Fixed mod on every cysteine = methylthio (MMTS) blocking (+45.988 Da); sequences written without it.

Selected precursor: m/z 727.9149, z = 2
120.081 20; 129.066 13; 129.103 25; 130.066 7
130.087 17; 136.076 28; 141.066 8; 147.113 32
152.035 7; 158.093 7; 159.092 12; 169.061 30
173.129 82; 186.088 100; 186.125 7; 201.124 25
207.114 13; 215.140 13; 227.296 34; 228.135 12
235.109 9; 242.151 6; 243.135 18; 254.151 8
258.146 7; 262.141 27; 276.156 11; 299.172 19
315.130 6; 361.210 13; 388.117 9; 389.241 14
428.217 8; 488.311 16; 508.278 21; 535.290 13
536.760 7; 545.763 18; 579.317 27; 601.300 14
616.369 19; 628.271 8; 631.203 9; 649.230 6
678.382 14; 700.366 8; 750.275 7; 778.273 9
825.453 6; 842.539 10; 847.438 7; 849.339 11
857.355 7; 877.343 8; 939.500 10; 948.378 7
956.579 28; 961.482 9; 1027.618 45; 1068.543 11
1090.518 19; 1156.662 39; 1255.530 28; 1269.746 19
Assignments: 147.113 (y1 +K); 276.156 (y2 +E); 389.241 (y3 +L); 488.311 (y4 +V); 616.369 (y5 +Q); 842.539 (y7 +LL); 956.579 (y8 +N); 1027.618 (y9 +A); 1156.662 (y10 +E); 1269.746 (y11 +L); 186.088 (b2 +GQ); 299.172 (b3 +L); 428.217 (b4 +E); 129.103 (y1-H2O); 130.087 (y1-NH3); 258.146 (y2-H2O); 169.061 (b2-NH3); 158.093 (a2); 315.130 (internal EAN)
Best match: GQLEANLLQVLEK, firm
Modified residues: none
Elemental formula: C64H111N17O21
Calculated monoisotopic mass: 1453.8140 Da
Mass error: +0.8 ppm
Intensity explained: 41%
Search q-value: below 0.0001
Observed mass: 1453.815 Da

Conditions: The biological material was derived from Arabidopsis thaliana. Recorded for this sample: strain: Col-0; material: seedlings, 7-day-old; extract: streptavidin pull-down of biotinylated proteins, on-bead trypsin digest. Peptides were generated by digestion with trypsin. MS/MS on Orbitrap Exploris 480, fragmentation by HCD.